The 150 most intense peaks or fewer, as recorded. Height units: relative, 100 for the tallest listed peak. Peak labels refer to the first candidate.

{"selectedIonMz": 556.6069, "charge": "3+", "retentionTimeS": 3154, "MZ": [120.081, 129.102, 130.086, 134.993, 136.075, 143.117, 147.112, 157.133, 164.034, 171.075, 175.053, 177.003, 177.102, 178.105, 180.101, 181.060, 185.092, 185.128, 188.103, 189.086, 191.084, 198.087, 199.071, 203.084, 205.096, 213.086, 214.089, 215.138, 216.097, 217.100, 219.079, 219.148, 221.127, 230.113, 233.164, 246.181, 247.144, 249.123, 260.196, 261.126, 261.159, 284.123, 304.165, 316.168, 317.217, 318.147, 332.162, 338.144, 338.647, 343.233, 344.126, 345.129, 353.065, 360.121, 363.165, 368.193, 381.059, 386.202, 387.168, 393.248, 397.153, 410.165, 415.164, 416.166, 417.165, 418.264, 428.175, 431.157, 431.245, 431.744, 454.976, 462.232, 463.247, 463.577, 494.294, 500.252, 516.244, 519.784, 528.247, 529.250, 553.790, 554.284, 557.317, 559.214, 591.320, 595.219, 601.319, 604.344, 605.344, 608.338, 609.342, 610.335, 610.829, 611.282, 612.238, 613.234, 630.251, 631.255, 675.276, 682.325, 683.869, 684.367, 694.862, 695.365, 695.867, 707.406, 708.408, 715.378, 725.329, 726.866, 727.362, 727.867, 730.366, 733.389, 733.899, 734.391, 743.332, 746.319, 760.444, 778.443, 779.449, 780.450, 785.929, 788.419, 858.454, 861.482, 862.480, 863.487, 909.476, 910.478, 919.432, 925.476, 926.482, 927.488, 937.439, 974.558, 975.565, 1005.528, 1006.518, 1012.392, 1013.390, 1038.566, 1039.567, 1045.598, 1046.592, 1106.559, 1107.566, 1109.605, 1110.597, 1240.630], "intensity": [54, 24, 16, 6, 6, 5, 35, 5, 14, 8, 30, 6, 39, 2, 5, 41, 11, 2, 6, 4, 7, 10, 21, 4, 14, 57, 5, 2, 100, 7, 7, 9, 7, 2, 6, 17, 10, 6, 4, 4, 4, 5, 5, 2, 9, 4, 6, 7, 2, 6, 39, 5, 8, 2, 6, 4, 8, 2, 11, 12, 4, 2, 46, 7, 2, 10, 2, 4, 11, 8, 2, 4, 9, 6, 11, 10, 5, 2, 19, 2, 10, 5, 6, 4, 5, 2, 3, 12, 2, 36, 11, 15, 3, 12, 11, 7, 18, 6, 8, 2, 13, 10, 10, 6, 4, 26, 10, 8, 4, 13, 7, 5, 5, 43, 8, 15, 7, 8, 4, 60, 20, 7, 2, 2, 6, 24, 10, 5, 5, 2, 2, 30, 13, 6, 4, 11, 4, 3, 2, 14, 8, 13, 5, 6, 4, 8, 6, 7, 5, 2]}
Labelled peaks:
mz,ion
216.097,b2
778.443,y7
120.081,immonium F
415.164,int PDMA
344.126,int PDM
608.338,y5
147.112,y1
925.476,y8
707.406,y6
861.482,y8-CH4SO
129.102,y1-H2O
199.071,b2-NH3
779.449,y7 13C
528.247,int PDMAI
630.251,b6
246.181,y2
130.086,y1-NH3
926.482,y8 13C
726.866,y13(2+)
1038.566,y9
393.248,y3
431.245,y8-CH4SO(2+)
609.342,y5 13C
612.238,b6-H2O
494.294,y4
974.558,y9-CH4SO
694.862,y13-CH4SO(2+)
198.087,b2-H2O
862.480,y8-CH4SO 13C
708.408,y6 13C
463.247,y8(2+)
431.744,y8-CH4SO(2+) 13C
1109.605,y10
743.332,b7
416.166,int PDMA 13C
727.362,y13(2+) 13C
217.100,b2 13C
780.450,y7 13C2
332.162,int AIM(ox)
363.165,int NTF
695.365,y13-CH4SO(2+) 13C
1045.598,y10-CH4SO
188.103,a2
631.255,b6 13C
927.488,y8 13C2
1039.567,y9 13C
727.867,y13(2+) 13C2
591.320,y5-NH3
863.487,y8-CH4SO 13C2
345.129,int PDM 13C
559.214,b5
462.232,int VNTF
695.867,y13-CH4SO(2+) 13C2
725.329,b7-H2O
318.147,int M(ox)AV
975.565,y9-CH4SO 13C
760.444,y7-H2O
410.165,b4-H2O
1240.630,y11
519.784,y9(2+)
316.168,int MAI
428.175,b4
529.250,int PDMAI 13C
386.202,int AVNT
Possible identities:
  SQPDMAIM(ox)AVNTFVK (prob. 0.99)
Mods: oxidation on M8
Molecular formula: C72H118N18O23S2
Calculated mass: 1666.8059 Da
Error: -4.2 ppm
From protein: AP-1 complex subunit beta-1 (AP1B1, Q10567)
Residues: 79-93
Protein's organism: Homo sapiens
Residues whose order the peaks leave open: S1-Q2, P3-D4

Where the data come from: The sample under study is from Homo sapiens. Protein digestion was performed with trypsin. Fragment ions were generated by HCD.